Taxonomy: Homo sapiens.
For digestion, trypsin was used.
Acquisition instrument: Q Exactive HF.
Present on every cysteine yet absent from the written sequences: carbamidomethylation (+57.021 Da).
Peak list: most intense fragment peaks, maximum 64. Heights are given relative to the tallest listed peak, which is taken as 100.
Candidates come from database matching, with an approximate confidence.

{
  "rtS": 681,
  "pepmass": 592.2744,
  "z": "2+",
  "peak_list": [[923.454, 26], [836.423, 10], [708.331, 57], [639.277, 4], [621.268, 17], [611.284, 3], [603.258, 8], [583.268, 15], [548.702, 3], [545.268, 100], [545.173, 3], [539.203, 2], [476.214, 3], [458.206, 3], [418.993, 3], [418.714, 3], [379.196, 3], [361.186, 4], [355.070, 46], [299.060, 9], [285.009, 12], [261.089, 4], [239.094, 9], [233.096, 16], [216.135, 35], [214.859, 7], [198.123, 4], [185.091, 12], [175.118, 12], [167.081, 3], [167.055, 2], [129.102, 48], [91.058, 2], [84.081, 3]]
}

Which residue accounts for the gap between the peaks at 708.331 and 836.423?
Gap 128.092: lysine (K), residue mass 128.095.

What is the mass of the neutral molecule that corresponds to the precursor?
Neutral mass = 2 × (m/z − 1.00728) = 1182.534 Da.

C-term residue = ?
It is arginine (R).

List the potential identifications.
Q[+0.9840]MSKYPSGER (0.95)

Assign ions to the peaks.
y5 at 545.268, y6 at 708.331, int SK at 216.135, y8 at 923.454, b5-H2O at 621.268, a2 at 233.096, precursor-H2O 2+ at 583.268, y1 at 175.118, int PS at 185.091, y7 at 836.423, int SK-H2O at 198.123, y3 at 361.186, b2 at 261.089, b5 at 639.277, imm K-NH3 at 84.081, b4-H2O at 458.206, int PS-H2O at 167.081, int SKY at 379.196, b4 at 476.214, y7 2+ at 418.714, a5 at 611.284

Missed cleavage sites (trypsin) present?
Cleavage was missed after K4, for a total of 1.

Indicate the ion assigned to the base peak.
At m/z 545.268 the ion is y5, which denotes the last 5 residues (PSGER), charge 1+.